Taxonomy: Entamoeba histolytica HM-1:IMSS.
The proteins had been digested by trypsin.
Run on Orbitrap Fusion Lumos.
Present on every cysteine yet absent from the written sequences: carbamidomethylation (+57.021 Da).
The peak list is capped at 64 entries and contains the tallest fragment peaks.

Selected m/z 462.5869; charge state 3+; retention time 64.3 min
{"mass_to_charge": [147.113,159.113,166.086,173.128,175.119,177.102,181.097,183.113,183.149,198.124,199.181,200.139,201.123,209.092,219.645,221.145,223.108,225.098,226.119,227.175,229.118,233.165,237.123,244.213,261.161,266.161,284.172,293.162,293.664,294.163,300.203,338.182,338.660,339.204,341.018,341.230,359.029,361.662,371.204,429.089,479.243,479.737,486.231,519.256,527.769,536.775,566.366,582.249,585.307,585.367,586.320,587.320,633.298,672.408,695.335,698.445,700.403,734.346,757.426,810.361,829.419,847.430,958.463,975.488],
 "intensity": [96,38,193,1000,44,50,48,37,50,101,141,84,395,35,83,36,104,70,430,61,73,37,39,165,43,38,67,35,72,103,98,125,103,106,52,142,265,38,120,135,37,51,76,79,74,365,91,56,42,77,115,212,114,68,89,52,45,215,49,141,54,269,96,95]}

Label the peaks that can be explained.
y1 +K (147.113); y2 +H (284.172); y3 +S (371.204); y4 +D (486.231); y5 +F (633.298); y6 +T (734.346); y7 +L (847.430); y8 +Q (975.488); y9²⁺ +P (536.775); b2 +SI (201.123); y2-H2O (266.161); y3-H2O²⁺ (177.102); y7-H2O (829.419); y8-NH3 (958.463); y8-H2O²⁺ (479.243); y8-NH3²⁺ (479.737); y9-H2O²⁺ (527.769); b2-H2O (183.113); a2 (173.128); int. PQ-CO (198.124); int. II-CO (199.181); int. SH (225.098); int. PQ (226.119); int. II (227.175); int. IPQ (339.204); int. PQLTF (587.320)

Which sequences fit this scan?
SIIPQLTFDSHK
ID confidence: near certain, 99%
Also possible: none found

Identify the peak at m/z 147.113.
The peak at m/z 147.113 is y1: the last residue (K), charge 1+.